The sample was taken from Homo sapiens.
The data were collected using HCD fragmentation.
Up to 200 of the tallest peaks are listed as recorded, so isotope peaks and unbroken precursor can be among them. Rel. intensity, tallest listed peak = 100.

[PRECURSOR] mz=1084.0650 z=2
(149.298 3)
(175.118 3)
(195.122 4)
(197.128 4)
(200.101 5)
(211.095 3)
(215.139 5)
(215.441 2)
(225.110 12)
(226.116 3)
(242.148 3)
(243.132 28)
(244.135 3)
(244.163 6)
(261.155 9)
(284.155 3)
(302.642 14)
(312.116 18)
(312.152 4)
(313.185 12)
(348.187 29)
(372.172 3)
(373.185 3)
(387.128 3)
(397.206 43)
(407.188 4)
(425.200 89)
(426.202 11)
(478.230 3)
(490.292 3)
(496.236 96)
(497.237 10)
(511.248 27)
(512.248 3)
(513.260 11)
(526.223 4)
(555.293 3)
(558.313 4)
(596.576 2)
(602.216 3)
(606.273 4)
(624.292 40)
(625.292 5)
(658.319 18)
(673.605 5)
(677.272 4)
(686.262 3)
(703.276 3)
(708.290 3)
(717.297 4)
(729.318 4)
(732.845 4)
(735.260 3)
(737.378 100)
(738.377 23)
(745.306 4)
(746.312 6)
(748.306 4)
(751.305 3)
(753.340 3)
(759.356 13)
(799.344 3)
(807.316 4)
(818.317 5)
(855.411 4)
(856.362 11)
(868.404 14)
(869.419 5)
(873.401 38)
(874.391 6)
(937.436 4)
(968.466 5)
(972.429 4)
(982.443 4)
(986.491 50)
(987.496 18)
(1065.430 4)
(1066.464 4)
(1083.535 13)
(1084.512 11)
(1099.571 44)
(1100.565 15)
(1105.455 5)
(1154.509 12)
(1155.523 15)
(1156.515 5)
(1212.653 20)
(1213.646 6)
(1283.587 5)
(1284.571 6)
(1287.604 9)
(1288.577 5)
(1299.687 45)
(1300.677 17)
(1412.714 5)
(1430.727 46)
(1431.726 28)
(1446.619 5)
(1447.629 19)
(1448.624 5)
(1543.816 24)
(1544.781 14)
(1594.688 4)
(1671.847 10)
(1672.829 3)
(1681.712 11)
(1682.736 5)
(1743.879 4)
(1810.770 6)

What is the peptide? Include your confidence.
(-17.03)-QAEIAQLMSLIINTFYSNK (confidence 0.99)

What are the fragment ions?
m/z 200.101: int AQ
m/z 215.139: int EI-CO
m/z 242.148: int QL
m/z 243.132: int EI
m/z 244.135: int EI isotope
m/z 261.155: y2
m/z 312.116: b3
m/z 313.185: int IAQ
m/z 348.187: y3
m/z 373.185: int QLM
m/z 397.206: a4
m/z 407.188: b4-H2O
m/z 425.200: b4
m/z 426.202: b4 isotope
m/z 478.230: b5-H2O
m/z 496.236: b5
m/z 497.237: b5 isotope
m/z 511.248: y4
m/z 512.248: y4 isotope
m/z 526.223: int NTFY
m/z 624.292: b6
m/z 625.292: b6 isotope
m/z 658.319: y5
m/z 737.378: b7
m/z 738.377: b7 isotope
m/z 759.356: y6
m/z 868.404: b8
m/z 873.401: y7
m/z 937.436: b9-H2O
m/z 968.466: y8-H2O
m/z 986.491: y8
m/z 987.496: y8 isotope
m/z 1099.571: y9
m/z 1212.653: y10
m/z 1213.646: y10 isotope
m/z 1299.687: y11
m/z 1412.714: y12-H2O
m/z 1430.727: y12
m/z 1431.726: y12 isotope
m/z 1543.816: y13
m/z 1671.847: y14

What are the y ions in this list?
y2, y3, y4, y5, y6, y7, y8, y9, y10, y11, y12, y13 and y14.